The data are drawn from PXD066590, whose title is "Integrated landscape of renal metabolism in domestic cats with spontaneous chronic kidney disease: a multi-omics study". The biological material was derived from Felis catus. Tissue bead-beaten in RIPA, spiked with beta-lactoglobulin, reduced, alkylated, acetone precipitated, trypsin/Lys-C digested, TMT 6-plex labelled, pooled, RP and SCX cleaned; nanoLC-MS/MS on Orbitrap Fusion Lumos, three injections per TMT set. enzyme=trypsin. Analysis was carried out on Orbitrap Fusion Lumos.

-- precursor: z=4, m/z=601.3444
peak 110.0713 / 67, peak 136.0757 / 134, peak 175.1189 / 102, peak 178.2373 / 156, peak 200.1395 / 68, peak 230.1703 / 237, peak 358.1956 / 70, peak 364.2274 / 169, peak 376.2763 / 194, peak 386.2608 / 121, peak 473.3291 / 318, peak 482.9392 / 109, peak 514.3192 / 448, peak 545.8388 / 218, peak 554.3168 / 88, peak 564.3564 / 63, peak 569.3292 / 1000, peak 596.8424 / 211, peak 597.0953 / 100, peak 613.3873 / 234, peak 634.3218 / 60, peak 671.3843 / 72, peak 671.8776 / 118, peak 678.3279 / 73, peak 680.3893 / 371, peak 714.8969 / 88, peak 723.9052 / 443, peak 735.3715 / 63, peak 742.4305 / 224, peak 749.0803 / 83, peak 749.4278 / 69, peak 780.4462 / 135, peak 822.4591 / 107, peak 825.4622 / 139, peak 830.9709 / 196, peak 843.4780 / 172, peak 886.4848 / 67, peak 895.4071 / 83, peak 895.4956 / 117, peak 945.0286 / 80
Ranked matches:
1. [TMT6plex]-GVQVETISPGDGRTFPK[TMT6plex]R (99%)
Modified residues: a TMT 6/10/11-plex tag on the N-terminus and a TMT 6/10/11-plex tag on K17; Molecular formula: C100[13C]8H178N28[15N]2O31; Matched intensity: 64%; Backbone bonds with an ion: 9 of 17; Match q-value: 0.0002; From protein: FKBP prolyl isomerase 1A (A0ABI8AG05); Measured neutral mass: 2401.348 Da; Stretches of unproven order: G1-V2, P9-D11, G12-K17
Fragment matches: {"514.3192": "b3", "723.9052": "y11 2+", "680.3893": "y10 2+", "230.1703": "tag ion", "613.3873": "b4", "742.4305": "b5", "545.8388": "y7 2+", "596.8424": "precursor-H2O 4+", "830.9709": "y13 2+", "843.4780": "b6", "364.2274": "y7 3+", "825.4622": "b6-H2O", "780.4462": "y12 2+", "386.2608": "b2", "671.8776": "y10-NH3 2+", "895.4956": "y14 2+", "482.9392": "y11 3+", "822.4591": "y13-NH3 2+", "175.1189": "y1", "597.0953": "precursor-H2O 4+ 13C", "714.8969": "y11-H2O 2+", "554.3168": "y13 3+", "945.0286": "y15 2+", "671.3843": "y10-H2O 2+", "886.4848": "y14-H2O 2+"}